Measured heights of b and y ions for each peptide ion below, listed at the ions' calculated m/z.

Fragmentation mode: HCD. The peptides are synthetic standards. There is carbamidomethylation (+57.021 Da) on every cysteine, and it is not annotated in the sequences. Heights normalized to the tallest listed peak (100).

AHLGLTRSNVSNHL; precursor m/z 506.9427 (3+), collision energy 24
132.102 (2) y1, 209.103 (57) b2, 269.161 (4) y2, 322.187 (22) b3, 375.224 (1) b7 2+
379.209 (1) b4, 383.204 (1) y3, 463.744 (1) y8 2+, 470.236 (2) y4, 475.762 (1) b9 2+
492.293 (2) b5, 514.268 (4) y9 2+, 525.296 (2) b10 2+, 568.812 (2) b11 2+, 569.304 (1) y5
570.810 (3) y10 2+, 599.320 (63) y11 2+, 625.834 (10) b12 2+, 655.862 (100) y12 2+, 694.363 (5) b13 2+
724.392 (1) y13 2+, 770.379 (1) y7, 1250.660 (1) b12

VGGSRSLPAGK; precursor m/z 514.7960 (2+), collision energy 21
147.113 (39) y1, 204.134 (69) y2, 372.224 (80) y4, 377.714 (15) b8 2+, 436.751 (14) y9 2+
465.262 (31) y10 2+, 657.368 (100) b7, 825.458 (80) b9, 882.479 (59) b10, 929.516 (12) y10

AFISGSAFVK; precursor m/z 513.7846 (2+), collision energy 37
147.113 (27) y1, 219.113 (96) b2, 246.181 (40) y2, 332.197 (6) b3, 393.250 (32) y3
419.229 (2) b4, 464.287 (11) y4, 551.319 (7) y5, 563.282 (7) b6, 608.340 (29) y6
695.372 (100) y7, 808.456 (36) y8

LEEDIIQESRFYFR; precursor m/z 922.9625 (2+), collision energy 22
175.119 (23) y1, 243.134 (7) b2, 322.187 (7) y2, 487.203 (7) b4, 600.288 (8) b5
632.319 (10) y4, 679.864 (100) y10 2+, 737.378 (27) y11 2+, 801.899 (52) y12 2+, 875.452 (23) y6
1670.806 (9) b13

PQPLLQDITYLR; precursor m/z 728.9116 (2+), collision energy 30
175.119 (5) y1, 226.119 (73) b2, 288.203 (1) y2, 323.171 (2) b3, 436.255 (5) b4
451.266 (2) y3, 511.287 (2) y8 2+, 549.340 (2) b5, 552.314 (6) y4, 616.356 (52) y10 2+
665.398 (9) y5, 680.385 (2) y11 2+, 780.425 (11) y6, 908.484 (19) y7, 1021.568 (22) y8
1134.652 (6) y9, 1231.704 (100) y10

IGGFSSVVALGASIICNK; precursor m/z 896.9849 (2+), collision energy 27
147.113 (3) y1, 171.113 (2) b2, 228.134 (6) b3, 261.156 (10) y2, 375.203 (6) b4
421.186 (32) y3, 462.235 (5) b5, 534.270 (21) y4, 549.267 (3) b6, 647.354 (8) y5
648.335 (14) b7, 734.387 (21) y6, 747.404 (11) b8, 805.424 (17) y7, 818.441 (21) b9
862.445 (100) y8, 931.525 (11) b10, 975.529 (49) y9, 988.546 (4) b11, 1046.566 (83) y10
1059.583 (4) b12, 1145.635 (85) y11, 1146.615 (19) b13, 1244.703 (18) y12, 1331.735 (21) y13
1372.783 (1) b15, 1418.767 (19) y14

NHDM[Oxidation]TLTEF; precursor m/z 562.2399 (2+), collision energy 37
166.086 (100) y1, 252.109 (38) b2, 308.113 (4) b5 2+, 367.136 (26) b3, 415.179 (4) b7 2+
514.171 (22) b4, 615.219 (46) b5, 728.303 (13) b6, 757.344 (2) y6, 829.351 (6) b7
958.393 (2) b8

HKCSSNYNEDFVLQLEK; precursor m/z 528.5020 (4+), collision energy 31
147.113 (13) y1, 266.161 (3) b2, 276.155 (7) y2, 315.695 (5) y5 2+, 357.653 (1) b6 2+
365.229 (4) y6 2+, 389.239 (20) y3, 439.185 (2) b7 2+, 496.206 (12) b8 2+, 513.224 (1) b4
517.298 (23) y4, 560.727 (14) b9 2+, 618.241 (100) b10 2+, 630.382 (78) y5, 691.775 (21) b11 2+
714.299 (3) b6, 729.451 (36) y6, 741.309 (5) b12 2+, 876.519 (5) y7, 877.362 (4) b7
1235.475 (1) b10

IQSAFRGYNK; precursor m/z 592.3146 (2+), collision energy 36
147.113 (11) y1, 242.150 (20) b2, 261.156 (7) y2, 329.182 (4) b3, 462.240 (3) b8 2+
471.743 (3) y8 2+, 481.241 (4) y4, 535.773 (8) y9 2+, 637.342 (3) y5, 703.389 (1) b6
760.410 (1) b7, 784.410 (9) y6, 855.447 (15) y7, 923.473 (4) b8, 942.479 (100) y8
1037.516 (7) b9, 1070.538 (18) y9

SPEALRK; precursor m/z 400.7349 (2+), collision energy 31
147.113 (6) y1, 185.092 (20) b2, 303.214 (4) y2, 308.692 (5) y5 2+, 314.135 (6) b3
327.682 (2) b6 2+, 357.219 (100) y6 2+, 385.172 (2) b4, 416.298 (10) y3, 487.335 (43) y4
616.378 (70) y5, 654.357 (2) b6, 713.430 (9) y6